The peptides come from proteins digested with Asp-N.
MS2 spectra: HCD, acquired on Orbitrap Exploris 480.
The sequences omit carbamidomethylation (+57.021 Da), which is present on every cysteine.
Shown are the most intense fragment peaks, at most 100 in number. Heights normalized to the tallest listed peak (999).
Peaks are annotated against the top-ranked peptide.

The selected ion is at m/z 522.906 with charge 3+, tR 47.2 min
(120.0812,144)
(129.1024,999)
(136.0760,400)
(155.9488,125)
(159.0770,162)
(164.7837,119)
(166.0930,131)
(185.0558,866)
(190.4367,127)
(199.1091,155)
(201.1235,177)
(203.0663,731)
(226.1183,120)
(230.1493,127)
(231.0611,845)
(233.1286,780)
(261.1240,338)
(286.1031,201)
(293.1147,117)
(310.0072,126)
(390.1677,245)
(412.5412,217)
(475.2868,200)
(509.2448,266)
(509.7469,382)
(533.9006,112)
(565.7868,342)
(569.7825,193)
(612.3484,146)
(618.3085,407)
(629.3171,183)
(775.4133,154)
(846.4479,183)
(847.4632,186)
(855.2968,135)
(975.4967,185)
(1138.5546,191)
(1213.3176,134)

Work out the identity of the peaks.
475.2868  y4
612.3484  y5 +H
775.4133  y6 +Y
846.4479  y7 +A
975.4967  y8 +E
1138.5546  y9 +Y
569.7825  y9++
618.3085  y10++ +P
412.5412  y10+++
231.0611  b2 +DD
201.1235  y2-H2O
203.0663  a2
390.1677  int(PYE)
136.0760  Y immonium

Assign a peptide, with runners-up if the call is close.
DDTPYEAYHKQLS - almost certain, 99%